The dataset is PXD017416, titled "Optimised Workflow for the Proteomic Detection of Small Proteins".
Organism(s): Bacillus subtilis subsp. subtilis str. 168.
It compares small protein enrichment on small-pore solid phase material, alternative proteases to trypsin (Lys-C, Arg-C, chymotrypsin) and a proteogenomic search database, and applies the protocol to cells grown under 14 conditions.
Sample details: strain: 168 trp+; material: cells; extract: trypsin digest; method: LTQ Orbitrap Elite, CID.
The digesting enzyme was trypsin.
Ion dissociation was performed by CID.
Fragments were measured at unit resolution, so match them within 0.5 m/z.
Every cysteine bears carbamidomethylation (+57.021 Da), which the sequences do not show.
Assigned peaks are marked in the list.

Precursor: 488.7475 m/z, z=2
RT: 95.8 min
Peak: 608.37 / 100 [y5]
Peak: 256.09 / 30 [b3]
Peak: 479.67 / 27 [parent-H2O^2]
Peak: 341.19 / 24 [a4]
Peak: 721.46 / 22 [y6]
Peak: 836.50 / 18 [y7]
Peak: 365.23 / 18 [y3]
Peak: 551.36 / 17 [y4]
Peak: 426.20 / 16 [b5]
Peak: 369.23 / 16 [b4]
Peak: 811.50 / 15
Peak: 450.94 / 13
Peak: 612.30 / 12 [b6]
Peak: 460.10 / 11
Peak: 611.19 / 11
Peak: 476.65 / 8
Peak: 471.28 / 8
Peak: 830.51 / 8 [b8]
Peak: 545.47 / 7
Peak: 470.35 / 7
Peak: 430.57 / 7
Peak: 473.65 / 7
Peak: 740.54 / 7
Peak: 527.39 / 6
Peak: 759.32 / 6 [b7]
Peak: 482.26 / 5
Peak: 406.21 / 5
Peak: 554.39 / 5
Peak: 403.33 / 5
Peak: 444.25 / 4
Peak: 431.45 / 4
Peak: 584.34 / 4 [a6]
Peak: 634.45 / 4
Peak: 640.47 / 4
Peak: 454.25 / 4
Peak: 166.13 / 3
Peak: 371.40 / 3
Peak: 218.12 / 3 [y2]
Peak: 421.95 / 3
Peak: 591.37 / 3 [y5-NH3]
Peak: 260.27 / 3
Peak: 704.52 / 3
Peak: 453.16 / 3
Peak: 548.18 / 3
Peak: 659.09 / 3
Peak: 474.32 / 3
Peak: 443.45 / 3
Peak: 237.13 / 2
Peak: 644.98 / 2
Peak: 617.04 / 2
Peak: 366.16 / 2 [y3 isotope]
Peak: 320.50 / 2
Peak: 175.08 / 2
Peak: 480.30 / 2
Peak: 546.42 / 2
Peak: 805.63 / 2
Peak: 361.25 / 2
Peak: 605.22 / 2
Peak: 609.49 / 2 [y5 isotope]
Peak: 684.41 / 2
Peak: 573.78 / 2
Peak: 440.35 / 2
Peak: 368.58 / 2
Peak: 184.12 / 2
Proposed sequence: (+26)-GGDLGWFAK (90%)
Modified residues: an acetaldehyde adduct on the N-terminus
Explained intensity: 61%
Bonds covered: 7 of 8
From protein: Foldase protein PrsA (prsA, P24327)
Residues: 179-187
Species: Bacillus subtilis
Residues the ladder does not order: G1-G2